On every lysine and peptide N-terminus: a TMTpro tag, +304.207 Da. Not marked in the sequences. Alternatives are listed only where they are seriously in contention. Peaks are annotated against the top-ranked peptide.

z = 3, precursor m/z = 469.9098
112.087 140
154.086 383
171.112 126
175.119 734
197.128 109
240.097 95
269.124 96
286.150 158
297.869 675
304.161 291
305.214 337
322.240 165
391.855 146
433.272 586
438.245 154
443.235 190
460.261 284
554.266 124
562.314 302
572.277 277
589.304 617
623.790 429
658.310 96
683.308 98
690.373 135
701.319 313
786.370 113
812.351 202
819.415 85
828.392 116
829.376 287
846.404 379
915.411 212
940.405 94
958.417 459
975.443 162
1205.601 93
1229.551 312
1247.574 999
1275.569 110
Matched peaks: 112.087 R-NH3 immonium; 175.119 y1; 286.150 y2-H2O; 304.161 y2; 305.214 tag ion; 433.272 b1; 443.235 y3-NH3; 460.261 y3; 562.314 b2; 572.277 y4-NH3; 589.304 y4; 690.373 b3; 701.319 y5-NH3; 819.415 b4; 828.392 y6-H2O; 829.376 y6-NH3; 846.404 y6; 958.417 y7-NH3; 975.443 y7
ID: QEQEERER [firm, 99%]
Modifications: only the fixed ones | Chemical formula: C50[13C]7H95N17[15N]2O22 | Error: +0.1 ppm | Explained intensity: 55% | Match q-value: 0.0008 | From protein: Drebrin (Dbn1, Q9QXS6) | Location: 216-223 | Organism: Mus musculus

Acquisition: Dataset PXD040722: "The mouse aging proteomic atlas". The analysed material came from Mus musculus. The proteins were cleaved with trypsin. Mass spectrometer used: Orbitrap Fusion Lumos.